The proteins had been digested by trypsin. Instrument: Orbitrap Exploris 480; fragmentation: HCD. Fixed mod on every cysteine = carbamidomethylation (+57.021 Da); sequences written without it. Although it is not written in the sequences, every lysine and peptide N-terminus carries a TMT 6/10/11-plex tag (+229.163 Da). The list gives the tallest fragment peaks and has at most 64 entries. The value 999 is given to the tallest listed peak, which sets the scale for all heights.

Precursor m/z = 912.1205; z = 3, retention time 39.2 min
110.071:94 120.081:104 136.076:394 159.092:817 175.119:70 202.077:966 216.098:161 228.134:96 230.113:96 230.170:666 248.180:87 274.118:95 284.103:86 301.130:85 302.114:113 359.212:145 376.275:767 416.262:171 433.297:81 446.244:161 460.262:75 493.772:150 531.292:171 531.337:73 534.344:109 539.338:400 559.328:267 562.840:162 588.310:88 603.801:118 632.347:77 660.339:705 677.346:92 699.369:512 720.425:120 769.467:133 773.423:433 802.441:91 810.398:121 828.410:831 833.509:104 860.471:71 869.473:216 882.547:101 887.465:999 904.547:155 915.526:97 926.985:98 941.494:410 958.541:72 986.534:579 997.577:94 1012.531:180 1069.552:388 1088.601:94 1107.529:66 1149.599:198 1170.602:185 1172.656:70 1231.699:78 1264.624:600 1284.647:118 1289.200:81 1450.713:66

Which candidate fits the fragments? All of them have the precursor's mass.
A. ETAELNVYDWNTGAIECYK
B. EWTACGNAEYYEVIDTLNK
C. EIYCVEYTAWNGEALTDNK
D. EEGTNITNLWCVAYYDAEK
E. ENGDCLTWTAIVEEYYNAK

(A)

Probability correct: 0.99
Labelled peaks:
136.076 → imm Y
159.092 → imm W
216.098 → int. NT
228.134 → int. LN
230.113 → int. TGA
230.170 → whole tag
274.118 → int. DW-28
301.130 → int. WN
302.114 → int. DW
359.212 → b_1
376.275 → y_1
460.262 → b_2
531.292 → b_3
539.338 → y_2
632.347 → a_4
660.339 → b_4
699.369 → y_3
773.423 → b_5
810.398 → y_4-18
828.410 → y_4
887.465 → b_6
941.494 → y_5
958.541 → a_7
986.534 → b_7
1012.531 → y_6
1069.552 → y_7
1149.599 → b_8
1170.602 → y_8
1264.624 → b_9
1284.647 → y_9
1450.713 → b_10